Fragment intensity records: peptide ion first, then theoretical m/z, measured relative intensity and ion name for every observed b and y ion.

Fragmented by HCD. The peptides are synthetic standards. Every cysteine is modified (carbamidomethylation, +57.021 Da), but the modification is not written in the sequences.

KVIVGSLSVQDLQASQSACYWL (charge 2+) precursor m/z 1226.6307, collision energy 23
228.171	0.073 <b2>
318.181	0.353 <y2>
341.255	0.269 <b3>
440.323	0.455 <b4>
481.245	0.257 <y3>
497.345	0.107 <b5>
584.377	0.126 <b6>
641.275	0.492 <y4>
697.461	0.481 <b7>
712.312	0.118 <y5>
784.493	0.233 <b8>
799.344	0.275 <y6>
870.978	0.142 <b17^2>
883.561	0.608 <b9>
906.497	0.086 <b18^2>
927.403	0.231 <y7>
986.512	0.427 <b19^2>
1011.620	0.307 <b10>
1014.435	0.366 <y8>
1068.044	0.767 <b20^2>
1085.472	0.384 <y9>
1126.647	0.242 <b11>
1161.083	1.000 <b21^2>
1213.531	0.124 <y10>
1239.731	0.330 <b12>
1367.789	0.325 <b13>
1438.826	0.242 <b14>

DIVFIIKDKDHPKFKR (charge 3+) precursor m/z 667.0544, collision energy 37
175.119	1.000 <y1>
229.118	0.777 <b2>
328.187	0.423 <b3>
338.219	0.091 <y5^2>
450.282	0.070 <y3>
475.255	0.153 <b4>
528.309	0.134 <y8^2>
578.377	0.100 <y4>
585.823	0.126 <y9^2>
649.870	0.305 <y10^2>
675.430	0.508 <y5>
706.412	0.467 <y11^2>
762.954	0.181 <y12^2>
812.489	0.416 <y6>
836.488	0.205 <y13^2>
886.023	0.089 <y14^2>
927.516	0.180 <y7>
1170.638	0.091 <y9>
1298.733	0.068 <y10>

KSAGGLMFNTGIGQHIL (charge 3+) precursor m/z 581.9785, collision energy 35
132.102	0.434 <y1>
216.134	0.052 <b2>
245.186	0.178 <y2>
284.166	0.048 <y5^2>
340.708	0.065 <y6^2>
344.193	0.032 <b4>
382.245	0.613 <y3>
401.214	0.101 <b5>
504.253	0.041 <b10^2>
514.298	0.707 <b6>
550.298	0.098 <y10^2>
567.325	0.837 <y5>
645.339	1.000 <b7>
680.409	0.205 <y6>
737.430	0.448 <y7>
792.407	0.421 <b8>
838.478	0.240 <y8>
906.450	0.211 <b9>
952.521	0.108 <y9>
1064.519	0.141 <b11>

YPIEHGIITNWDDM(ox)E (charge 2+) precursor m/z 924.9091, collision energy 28
148.060	0.144 <y1>
261.123	0.130 <b2>
295.096	0.676 <y2>
410.123	0.523 <y3>
525.150	0.209 <y4>
640.309	0.367 <b5>
697.330	0.144 <b6>
711.229	0.354 <y5>
777.865	0.503 <b13^2>
810.414	0.665 <b7>
923.499	1.000 <b8>
926.320	0.193 <y7>
1024.546	0.195 <b9>
1039.404	0.174 <y8>
1138.589	0.528 <b10>
1324.668	0.339 <b11>
1439.695	0.315 <b12>
1554.722	0.314 <b13>

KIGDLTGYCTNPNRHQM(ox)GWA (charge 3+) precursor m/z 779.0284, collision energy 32
242.186	0.720 <b2>
276.134	0.435 <y2>
299.208	0.191 <b3>
333.156	0.163 <y3>
414.235	0.607 <b4>
424.729	0.078 <b8^2>
527.319	0.207 <b5>
556.756	0.587 <y9^2>
608.250	0.206 <y5>
613.778	0.099 <y10^2>
628.366	0.228 <b6>
685.388	0.406 <b7>
744.317	0.310 <y12^2>
745.309	0.206 <y6>
795.888	0.348 <b14^2>
825.849	0.141 <y13^2>
848.451	0.572 <b8>
854.359	0.363 <y14^2>
864.418	0.944 <b15^2>
901.410	0.207 <y7>
904.883	0.353 <y15^2>
928.447	0.486 <b16^2>
961.425	0.426 <y16^2>
1015.453	0.878 <y8>
1030.475	0.191 <b18^2>
1047.449	1.000 <y18^2>
1103.991	0.450 <y19^2>
1109.530	0.191 <b10>
1112.505	0.626 <y9>
1223.573	0.271 <b11>
1327.596	0.124 <y11>

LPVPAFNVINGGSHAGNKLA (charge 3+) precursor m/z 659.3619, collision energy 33
203.139	0.155 <y2>
211.144	1.000 <b2>
310.213	0.302 <b3>
331.234	0.057 <y3>
502.298	0.068 <y5>
513.260	0.072 <y11^2>
569.802	0.054 <y12^2>
573.336	0.064 <y6>
702.375	0.121 <b14^2>
710.394	0.055 <y7>
739.414	0.197 <b7>
749.892	0.130 <y15^2>
785.410	0.134 <y16^2>
833.937	0.651 <y17^2>
838.482	0.215 <b8>
854.448	0.060 <y9>
883.471	0.097 <y18^2>
911.469	0.163 <y10>
1025.512	0.339 <y11>
1138.596	0.211 <y12>